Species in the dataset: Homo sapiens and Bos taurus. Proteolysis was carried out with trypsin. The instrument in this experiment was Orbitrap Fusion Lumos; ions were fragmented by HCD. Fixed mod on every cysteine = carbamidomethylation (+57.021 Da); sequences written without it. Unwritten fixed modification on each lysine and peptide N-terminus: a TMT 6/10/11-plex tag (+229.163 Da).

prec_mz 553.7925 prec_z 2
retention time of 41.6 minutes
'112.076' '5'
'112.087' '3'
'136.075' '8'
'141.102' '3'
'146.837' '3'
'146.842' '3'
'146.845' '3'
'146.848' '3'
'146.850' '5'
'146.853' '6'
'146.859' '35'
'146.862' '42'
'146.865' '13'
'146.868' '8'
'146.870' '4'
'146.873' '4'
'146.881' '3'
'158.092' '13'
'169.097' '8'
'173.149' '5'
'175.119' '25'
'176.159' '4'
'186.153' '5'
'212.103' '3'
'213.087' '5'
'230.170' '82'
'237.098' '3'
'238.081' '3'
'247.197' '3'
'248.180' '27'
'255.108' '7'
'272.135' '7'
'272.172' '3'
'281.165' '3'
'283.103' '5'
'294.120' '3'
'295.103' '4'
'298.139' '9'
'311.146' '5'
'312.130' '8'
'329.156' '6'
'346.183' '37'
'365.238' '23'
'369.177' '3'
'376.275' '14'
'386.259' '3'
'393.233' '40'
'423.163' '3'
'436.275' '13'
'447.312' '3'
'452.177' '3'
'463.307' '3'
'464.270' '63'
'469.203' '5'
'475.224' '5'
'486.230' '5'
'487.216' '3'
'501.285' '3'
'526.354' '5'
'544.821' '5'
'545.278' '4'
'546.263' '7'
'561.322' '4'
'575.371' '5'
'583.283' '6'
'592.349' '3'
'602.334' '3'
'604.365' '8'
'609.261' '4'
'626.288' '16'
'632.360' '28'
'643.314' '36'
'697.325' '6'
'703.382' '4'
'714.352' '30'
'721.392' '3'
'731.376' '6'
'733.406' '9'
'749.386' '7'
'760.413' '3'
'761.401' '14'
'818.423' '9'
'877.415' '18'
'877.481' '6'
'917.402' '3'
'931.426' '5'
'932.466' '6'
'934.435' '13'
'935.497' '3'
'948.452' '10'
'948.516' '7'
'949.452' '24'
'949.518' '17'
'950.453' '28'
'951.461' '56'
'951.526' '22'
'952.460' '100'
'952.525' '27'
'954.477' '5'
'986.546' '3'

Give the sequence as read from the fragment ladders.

Taking the precursor at m/z 553.7925 with its charge of 2+, we get a neutral mass of 1105.570 Da.

Reading from the C-terminal end, the y series starts at water plus a proton (19.018):
y1 175.119: +156.101 = R
y3 346.183: +171.064 = maybe G + N; order not shown
y4 475.224: +129.041 = E
y5 546.263: +71.039 = A
y6 643.314: +97.051 = P
y7 714.352: +71.038 = A
From the last y ion to the intact peptide (MH+): 392.23 = Y with the terminal +229.16

b ladder from the N-terminus, baseline proton = 1.007:
b1 393.233: +392.226 = Y with the terminal +229.16
b2 464.270: +71.037 = A
b3 561.322: +97.052 = P
b4 632.360: +71.038 = A
b5 761.401: +129.041 = E
b6 818.423: +57.022 = G
b7 932.466: +114.043 = N
Spacing between the final b ion and MH+ minus water: 156.10 = R

The peptide YAPAEGNR is the match, with a theoretical mass of 1105.572 Da.

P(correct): 99%
Peak labels:
intact tag	230.170
b2	464.270
b1	393.233
y3	346.183
y6	643.314
y7	714.352
b4	632.360
y1	175.119
a1	365.238
y6-NH3	626.288
b5	761.401
a2	436.275
y1-NH3	158.092
internal PAE	298.139
a5	733.406
b6	818.423
Y immonium	136.075
a4	604.365
y5	546.263
y2-NH3	272.135
y3-NH3	329.156
b7	932.466
y7-NH3	697.325
internal PAEGN	469.203
y4	475.224
b3	561.322
parent-NH3++	545.278
internal APAE	369.177
R-NH3 immonium	112.087